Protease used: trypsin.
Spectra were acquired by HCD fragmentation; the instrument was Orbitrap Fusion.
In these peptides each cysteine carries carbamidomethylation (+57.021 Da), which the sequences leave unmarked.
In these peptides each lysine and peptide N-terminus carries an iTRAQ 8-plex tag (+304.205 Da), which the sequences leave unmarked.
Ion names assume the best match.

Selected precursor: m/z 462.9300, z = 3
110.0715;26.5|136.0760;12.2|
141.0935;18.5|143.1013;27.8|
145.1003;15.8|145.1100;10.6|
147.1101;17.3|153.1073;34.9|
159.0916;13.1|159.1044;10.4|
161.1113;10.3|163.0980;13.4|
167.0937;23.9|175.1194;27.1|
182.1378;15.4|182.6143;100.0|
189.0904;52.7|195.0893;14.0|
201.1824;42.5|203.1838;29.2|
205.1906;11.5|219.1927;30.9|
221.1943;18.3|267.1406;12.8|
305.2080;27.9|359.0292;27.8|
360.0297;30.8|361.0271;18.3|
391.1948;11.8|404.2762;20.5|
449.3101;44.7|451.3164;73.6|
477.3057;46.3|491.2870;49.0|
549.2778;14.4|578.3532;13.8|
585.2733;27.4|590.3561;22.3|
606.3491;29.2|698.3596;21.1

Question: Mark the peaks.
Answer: 175.1194 [y1 +R], 391.1948 [y3 +SE], 585.2733 [y5 +GH], 698.3596 [y6 +L], 491.2870 [b1 +W], 590.3561 [b2 +V], 110.0715 [immonium H], 159.0916 [immonium W]

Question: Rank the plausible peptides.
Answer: WVVLGHSER
Est. probability: 99%

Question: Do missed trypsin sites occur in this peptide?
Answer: No site was missed.